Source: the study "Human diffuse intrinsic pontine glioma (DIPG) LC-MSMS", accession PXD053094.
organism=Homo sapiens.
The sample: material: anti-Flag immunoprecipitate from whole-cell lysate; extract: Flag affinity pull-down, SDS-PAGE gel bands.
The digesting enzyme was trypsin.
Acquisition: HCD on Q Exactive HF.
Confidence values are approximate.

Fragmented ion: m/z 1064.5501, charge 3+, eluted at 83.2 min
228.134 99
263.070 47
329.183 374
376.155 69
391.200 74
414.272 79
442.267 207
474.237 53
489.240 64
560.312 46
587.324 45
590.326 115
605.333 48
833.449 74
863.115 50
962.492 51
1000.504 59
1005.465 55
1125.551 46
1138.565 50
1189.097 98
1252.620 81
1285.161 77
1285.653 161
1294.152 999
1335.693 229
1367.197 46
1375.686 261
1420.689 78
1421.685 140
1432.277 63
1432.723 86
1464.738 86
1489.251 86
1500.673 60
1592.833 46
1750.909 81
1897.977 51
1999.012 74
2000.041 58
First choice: TINLYPLTNYTFGTKEPLYEKDSSVAAR
Confidence: near certain, 99%
Bond coverage: 16 of 27
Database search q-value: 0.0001
From protein: Cleavage and polyadenylation specificity factor subunit 5 (NUDT21, O43809)
Residues: 36-63
Species: Homo sapiens
Order taken from the database: T1-I2, P6-L7, N9-Y10, G13-T14, P17-L18, K21-D22, S23-R28
Peak assignments: internal-IN (228.13), b3 (329.18), internal-NLY (391.20), a4 (414.27), b4 (442.27), b5-H2O (587.32), y6 (590.33), b5 (605.33), y8 (833.45), y9 (962.49), y10 (1125.55), y20^2+ (1138.57), y21^2+ (1189.10), y23-H2O^2+ (1285.16), y23-NH3^2+ (1285.65), y23^2+ (1294.15), y12 (1335.69), y24^2+ (1375.69), y13 (1464.74), y26^2+ (1489.25), y14 (1592.83), y16 (1750.91), y17 (1897.98), y18 (1999.01)